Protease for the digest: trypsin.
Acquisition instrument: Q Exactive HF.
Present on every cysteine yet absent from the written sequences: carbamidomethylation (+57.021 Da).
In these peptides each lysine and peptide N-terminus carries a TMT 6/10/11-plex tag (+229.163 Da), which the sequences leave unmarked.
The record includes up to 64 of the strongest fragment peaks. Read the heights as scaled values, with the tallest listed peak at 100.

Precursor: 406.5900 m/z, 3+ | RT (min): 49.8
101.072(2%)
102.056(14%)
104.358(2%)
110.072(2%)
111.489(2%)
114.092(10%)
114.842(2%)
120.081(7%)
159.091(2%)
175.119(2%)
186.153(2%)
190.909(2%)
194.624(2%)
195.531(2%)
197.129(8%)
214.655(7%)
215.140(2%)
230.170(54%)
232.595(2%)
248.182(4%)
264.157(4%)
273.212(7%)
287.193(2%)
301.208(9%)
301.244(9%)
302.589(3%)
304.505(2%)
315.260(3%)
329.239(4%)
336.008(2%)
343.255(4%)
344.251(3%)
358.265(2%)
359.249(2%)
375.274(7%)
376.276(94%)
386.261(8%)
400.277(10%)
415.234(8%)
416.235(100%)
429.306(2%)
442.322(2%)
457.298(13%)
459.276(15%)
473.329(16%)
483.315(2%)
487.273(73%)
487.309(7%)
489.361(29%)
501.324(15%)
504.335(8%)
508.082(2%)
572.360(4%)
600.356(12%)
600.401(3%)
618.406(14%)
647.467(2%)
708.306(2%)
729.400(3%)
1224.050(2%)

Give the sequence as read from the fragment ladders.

Precursor at m/z 406.5900 and 3+, hence neutral mass 1216.748 Da.

The y series is read from the C-terminus and starts from water plus a proton (19.018):
y1 376.276: +357.258 = K(+229.16)
y2 489.361: +113.085 = L/I
y3 618.406: +129.045 = E
From the final y ion to the whole peptide (MH+): 599.35 = a gap, left open

We read the b series from the N-terminus, starting from a proton (1.007):
b1 301.208: +300.201 = A with the terminal +229.16
b2 416.235: +115.027 = D
b3 487.273: +71.038 = A
b4 600.356: +113.083 = L/I
b5 729.400: +129.044 = E
From the last b ion up to MH+ less water: 470.34 = possibly K(+229.16) + L/I

The matched peptide reads ADAIEIK and has a calculated mass of 1216.743 Da. The mass differences alone cannot distinguish L from I.

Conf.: almost certain
Fragment matches:
y1 +K 376.276
y2 +I 489.361
y3 +E 618.406
y6++ +DAI 459.276
b1 +A 301.208
b2 +D 416.235
b3 +A 487.273
b4 +I 600.356
b5 +E 729.400
y1-H2O 358.265
y1-NH3 359.249
a1 273.212
a4 572.360
imm E 102.056
intact tag 230.170